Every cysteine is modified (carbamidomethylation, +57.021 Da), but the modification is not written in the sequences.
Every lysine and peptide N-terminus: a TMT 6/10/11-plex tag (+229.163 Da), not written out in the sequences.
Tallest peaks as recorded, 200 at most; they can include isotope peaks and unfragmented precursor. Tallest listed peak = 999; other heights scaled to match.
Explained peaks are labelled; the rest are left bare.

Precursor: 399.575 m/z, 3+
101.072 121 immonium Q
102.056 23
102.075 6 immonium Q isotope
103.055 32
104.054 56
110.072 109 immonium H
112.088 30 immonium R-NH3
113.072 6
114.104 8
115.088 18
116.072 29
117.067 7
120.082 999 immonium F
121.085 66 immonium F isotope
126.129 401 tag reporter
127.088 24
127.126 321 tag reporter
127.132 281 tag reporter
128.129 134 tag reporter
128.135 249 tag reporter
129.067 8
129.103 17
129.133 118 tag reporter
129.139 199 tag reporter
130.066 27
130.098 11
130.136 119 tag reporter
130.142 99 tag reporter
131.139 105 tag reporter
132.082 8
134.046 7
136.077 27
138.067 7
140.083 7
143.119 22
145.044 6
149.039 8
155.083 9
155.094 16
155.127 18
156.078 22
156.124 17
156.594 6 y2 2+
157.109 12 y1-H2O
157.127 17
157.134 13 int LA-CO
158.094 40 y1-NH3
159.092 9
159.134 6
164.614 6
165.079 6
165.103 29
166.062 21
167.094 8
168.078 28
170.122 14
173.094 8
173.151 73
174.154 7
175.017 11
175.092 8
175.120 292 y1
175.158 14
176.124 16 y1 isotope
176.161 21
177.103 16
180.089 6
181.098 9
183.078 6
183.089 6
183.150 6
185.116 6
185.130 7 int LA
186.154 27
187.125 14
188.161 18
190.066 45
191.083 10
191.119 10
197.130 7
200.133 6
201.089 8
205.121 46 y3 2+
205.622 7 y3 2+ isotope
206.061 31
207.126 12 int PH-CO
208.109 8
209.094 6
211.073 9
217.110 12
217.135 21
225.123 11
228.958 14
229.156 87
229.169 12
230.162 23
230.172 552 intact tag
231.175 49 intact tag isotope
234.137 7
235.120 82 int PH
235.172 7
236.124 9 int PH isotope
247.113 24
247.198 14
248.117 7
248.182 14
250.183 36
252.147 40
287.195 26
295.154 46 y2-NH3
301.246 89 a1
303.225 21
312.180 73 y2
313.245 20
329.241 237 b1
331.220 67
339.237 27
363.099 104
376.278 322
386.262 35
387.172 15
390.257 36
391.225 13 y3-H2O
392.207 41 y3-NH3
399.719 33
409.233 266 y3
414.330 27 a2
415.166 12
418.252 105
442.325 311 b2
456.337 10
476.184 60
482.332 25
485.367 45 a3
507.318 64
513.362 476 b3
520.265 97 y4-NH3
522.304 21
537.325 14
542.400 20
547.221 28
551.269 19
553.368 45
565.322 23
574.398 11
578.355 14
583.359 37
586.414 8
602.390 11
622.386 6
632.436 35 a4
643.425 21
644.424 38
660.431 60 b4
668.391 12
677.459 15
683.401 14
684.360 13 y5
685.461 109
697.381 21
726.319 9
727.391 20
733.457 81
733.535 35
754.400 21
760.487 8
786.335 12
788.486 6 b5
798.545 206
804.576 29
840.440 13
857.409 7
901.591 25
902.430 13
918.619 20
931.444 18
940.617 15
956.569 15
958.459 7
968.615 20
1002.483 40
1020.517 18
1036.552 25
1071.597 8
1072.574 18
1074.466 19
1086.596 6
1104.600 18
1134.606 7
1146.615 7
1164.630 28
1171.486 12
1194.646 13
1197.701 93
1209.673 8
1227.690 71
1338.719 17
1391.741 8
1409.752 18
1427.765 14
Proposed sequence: VLAFQPHR 99%
Modified residues: only the fixed ones; Molecular formula: C53[13C]4H90N15[15N]O12; Calculated mass: 1195.7029 Da; Explained intensity: 63%; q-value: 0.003; Source protein: UDP-N-acetylmuramate--L-alanine ligase (murC, Q0K6M5); Organism: Cupriavidus necator; Measured neutral mass: 1195.703 Da

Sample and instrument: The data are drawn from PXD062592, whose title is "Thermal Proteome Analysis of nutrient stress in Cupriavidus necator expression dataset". The analysed material came from Cupriavidus necator H16. The sample: strain: H16; material: cells. Protein cleavage by trypsin. The mass spectrometer used for acquisition was Q Exactive. Charge deconvolution was applied to those fragments whose charge was readable.